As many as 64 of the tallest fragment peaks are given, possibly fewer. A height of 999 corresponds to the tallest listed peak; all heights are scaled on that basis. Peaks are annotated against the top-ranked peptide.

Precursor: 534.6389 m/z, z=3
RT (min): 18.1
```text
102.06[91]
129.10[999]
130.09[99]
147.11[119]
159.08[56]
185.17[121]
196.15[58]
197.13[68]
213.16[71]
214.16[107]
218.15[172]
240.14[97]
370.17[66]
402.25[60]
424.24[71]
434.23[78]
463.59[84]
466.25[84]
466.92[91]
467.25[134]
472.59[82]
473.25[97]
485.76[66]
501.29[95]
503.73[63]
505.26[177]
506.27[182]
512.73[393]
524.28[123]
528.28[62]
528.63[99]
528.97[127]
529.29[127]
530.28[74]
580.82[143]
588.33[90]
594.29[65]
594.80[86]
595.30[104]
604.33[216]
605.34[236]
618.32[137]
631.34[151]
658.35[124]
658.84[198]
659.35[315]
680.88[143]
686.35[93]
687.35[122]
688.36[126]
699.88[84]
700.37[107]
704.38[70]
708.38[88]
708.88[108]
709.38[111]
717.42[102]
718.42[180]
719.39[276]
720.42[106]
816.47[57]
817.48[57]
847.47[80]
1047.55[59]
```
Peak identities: y3 +QVR at 402.25, y5 +TD at 618.32, y7 +KT at 847.47, y7 2+ at 424.24, y9 +AE at 1047.55, y9 2+ at 524.28, y10 2+ +L at 580.82, y11 2+ +T at 631.34, y12 2+ +V at 680.88, a2 at 214.16, precursor-H2O 3+ at 528.63, precursor-NH3 3+ at 528.97, E immonium at 102.06
Best match: QIVTLAEKTTDQVR 99%
Modifications: none
Monoisotopic mass: 1600.8784 Da
Error: +10.2 ppm
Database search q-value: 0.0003
Observed mass: 1600.895 Da
Order not fixed by the main ion series: Q1-I2, A6-E7, K8-T9, T10-D11, Q12-R14

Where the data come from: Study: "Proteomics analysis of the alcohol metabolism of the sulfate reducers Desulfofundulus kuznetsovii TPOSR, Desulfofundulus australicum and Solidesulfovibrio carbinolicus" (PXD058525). Conditions of this sample: material: cells; genotype: wild type; treatment: electron donor: ethanol; dose: 20 mM; medium: sulfate basal medium with cobalt and vitamin B12; time: mid-exponential phase. Proteins were cut into peptides with trypsin. Fragmentation was carried out by HCD, with Orbitrap Exploris 480 as the instrument.